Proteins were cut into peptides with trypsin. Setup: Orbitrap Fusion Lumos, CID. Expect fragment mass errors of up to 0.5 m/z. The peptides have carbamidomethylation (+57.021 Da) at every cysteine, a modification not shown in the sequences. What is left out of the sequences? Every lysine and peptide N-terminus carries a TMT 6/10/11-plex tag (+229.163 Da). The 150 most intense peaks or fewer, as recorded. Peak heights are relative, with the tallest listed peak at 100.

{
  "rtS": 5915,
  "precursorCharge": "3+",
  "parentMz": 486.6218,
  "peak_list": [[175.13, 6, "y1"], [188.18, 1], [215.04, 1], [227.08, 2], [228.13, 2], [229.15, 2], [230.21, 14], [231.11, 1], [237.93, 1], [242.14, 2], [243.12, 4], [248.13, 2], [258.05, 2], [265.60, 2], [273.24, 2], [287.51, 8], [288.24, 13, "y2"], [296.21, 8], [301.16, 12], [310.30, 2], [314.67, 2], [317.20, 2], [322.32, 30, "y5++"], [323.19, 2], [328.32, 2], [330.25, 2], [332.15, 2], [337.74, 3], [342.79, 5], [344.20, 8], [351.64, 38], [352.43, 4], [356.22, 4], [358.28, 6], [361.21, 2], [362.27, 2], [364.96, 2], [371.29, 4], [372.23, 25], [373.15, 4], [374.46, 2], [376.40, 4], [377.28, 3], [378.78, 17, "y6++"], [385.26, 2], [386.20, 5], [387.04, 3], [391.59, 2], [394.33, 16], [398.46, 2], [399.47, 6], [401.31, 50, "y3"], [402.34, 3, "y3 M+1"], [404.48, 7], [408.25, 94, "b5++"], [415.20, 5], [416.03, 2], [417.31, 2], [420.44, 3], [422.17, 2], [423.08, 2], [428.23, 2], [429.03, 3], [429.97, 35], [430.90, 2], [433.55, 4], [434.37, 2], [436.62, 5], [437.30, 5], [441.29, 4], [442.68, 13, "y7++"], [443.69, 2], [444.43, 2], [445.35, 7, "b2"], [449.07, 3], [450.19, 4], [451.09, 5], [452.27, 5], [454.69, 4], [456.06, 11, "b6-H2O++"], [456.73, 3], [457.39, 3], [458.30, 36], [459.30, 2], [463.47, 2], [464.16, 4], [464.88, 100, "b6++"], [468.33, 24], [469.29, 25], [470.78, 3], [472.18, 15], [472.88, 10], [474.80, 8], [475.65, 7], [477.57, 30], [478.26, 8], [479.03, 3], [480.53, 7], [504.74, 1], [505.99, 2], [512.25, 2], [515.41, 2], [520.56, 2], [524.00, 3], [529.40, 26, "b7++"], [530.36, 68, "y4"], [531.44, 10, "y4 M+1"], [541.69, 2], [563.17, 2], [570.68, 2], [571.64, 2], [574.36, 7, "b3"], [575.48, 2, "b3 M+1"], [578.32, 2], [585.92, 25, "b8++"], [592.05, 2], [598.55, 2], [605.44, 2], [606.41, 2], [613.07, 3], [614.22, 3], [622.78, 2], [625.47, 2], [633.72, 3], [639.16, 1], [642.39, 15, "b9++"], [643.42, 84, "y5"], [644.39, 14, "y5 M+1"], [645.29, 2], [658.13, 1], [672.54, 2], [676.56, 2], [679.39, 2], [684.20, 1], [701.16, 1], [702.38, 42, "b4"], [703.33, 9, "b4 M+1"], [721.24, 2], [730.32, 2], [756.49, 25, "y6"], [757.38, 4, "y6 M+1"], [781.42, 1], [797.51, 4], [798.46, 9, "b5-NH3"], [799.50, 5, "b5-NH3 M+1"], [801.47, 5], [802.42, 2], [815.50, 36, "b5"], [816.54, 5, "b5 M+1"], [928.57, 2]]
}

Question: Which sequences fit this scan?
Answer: SQEQILEILR 0.99

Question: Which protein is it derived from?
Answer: Nucleoprotein TPR (TPR, P12270), residues 1192 to 1201.

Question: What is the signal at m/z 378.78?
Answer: The peak at m/z 378.78 is y6++: the last 6 residues (ILEILR), charge 2+.

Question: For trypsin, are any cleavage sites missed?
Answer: No, none.